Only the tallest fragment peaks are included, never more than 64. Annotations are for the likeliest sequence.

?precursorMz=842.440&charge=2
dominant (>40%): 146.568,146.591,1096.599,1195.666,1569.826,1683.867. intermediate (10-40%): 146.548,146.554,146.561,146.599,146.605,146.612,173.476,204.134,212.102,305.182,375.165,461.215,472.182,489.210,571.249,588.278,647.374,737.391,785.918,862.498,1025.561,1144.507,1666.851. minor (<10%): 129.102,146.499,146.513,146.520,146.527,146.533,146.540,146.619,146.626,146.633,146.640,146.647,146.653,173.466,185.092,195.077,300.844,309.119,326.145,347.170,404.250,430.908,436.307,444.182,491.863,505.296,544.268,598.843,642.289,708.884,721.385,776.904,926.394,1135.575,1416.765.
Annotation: 129.102 = y1-H2O; 195.077 = b2-NH3; 204.134 = y2; 212.102 = b2; 305.182 = y3; 309.119 = b4-NH3; 326.145 = b4; 375.165 = PGGY internal; 404.250 = y4; 461.215 = a5; 472.182 = b5-NH3; 489.210 = b5; 505.296 = y5; 571.249 = b6-NH3; 588.278 = b6; 642.289 = b7-NH3; 647.374 = y7; 776.904 = y16-NH3^2; 862.498 = y9; 1025.561 = y10; 1096.599 = y11; 1195.666 = y12; 1569.826 = y16; 1683.867 = p
Leading candidate: NPGGYVAYSKAATVTGK
Probability correct: 0.99
PTMs: none
Calculated mass: 1682.8628 Da
Matched intensity: 57%
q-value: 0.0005
Source protein: Transferrin receptor protein 1 (TFRC, P02786)
Protein's organism: Homo sapiens
Precursor neutral mass: 1682.865 Da
Stretches of unproven order: S9-K10, G16-K17

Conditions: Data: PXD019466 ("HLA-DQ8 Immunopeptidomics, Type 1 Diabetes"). The analysed material came from Homo sapiens. Peptides presented by HLA-DQ8 were immunopurified from one EBV-transformed B lymphoblastoid cell line to identify linear, spliced and modified peptides. The design is a single sample split into HPLC fractions, with no comparison between conditions. Recorded for this sample: material: B lymphoblastoid cells (EBV-transformed), HLA-DQ8 immunopurified peptides; extract: anti-HLA-DQ immunoaffinity, acid elution. No protease was added before measurement. The experiment used Orbitrap Fusion as its mass spectrometer.